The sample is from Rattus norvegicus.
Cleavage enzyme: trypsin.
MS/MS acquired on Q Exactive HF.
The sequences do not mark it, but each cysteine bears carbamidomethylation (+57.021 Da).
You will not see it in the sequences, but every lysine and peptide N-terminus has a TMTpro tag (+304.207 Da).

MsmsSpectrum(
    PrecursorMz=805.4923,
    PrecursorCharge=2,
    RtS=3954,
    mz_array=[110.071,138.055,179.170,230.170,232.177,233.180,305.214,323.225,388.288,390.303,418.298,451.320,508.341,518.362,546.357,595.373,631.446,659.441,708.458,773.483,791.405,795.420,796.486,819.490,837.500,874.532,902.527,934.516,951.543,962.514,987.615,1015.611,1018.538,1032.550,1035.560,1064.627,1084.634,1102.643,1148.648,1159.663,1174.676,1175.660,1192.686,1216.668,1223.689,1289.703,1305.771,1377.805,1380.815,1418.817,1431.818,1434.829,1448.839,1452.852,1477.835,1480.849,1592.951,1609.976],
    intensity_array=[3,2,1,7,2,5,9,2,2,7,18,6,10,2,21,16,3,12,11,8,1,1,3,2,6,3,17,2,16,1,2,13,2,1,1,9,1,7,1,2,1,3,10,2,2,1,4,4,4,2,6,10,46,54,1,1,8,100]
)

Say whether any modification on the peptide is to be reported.
Modifications to report: none.

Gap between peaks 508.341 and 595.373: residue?
The difference is 87.032, which corresponds to serine (S), residue mass 87.032.

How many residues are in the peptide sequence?
Length: 9 residues.

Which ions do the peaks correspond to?
305.214 is intact tag | 390.303 is a1+ | 418.298 is b1+ | 451.320 is y1+ | 508.341 is y2+ | 518.362 is a2+ | 546.357 is b2+ | 595.373 is y3+ | 631.446 is a3+ | 659.441 is b3+ | 708.458 is y4+ | 773.483 is b4+ | 796.486 is precursor-H2O++ | 819.490 is y5-H2O+ | 837.500 is y5+ | 874.532 is a5+ | 902.527 is b5+ | 934.516 is y6-NH3+ | 951.543 is y6+ | 987.615 is a6+ | 1015.611 is b6+ | 1064.627 is y7+ | 1084.634 is b7-H2O+ | 1102.643 is b7+ | 1159.663 is b8+ | 1174.676 is y8-H2O+ | 1175.660 is y8-NH3+ | 1192.686 is y8+ | 1609.976 is precursor+

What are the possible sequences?
1. LQINELSGK 0.99

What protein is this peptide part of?
MTCL family member 3 (Mtcl3, A0ABK0L8H3), residues 707 to 715.

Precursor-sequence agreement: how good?
The m/z calculates to 805.4921, so the error is +0.3 ppm.

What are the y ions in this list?
y1, y2, y3, y4, y5, y6, y7 and y8.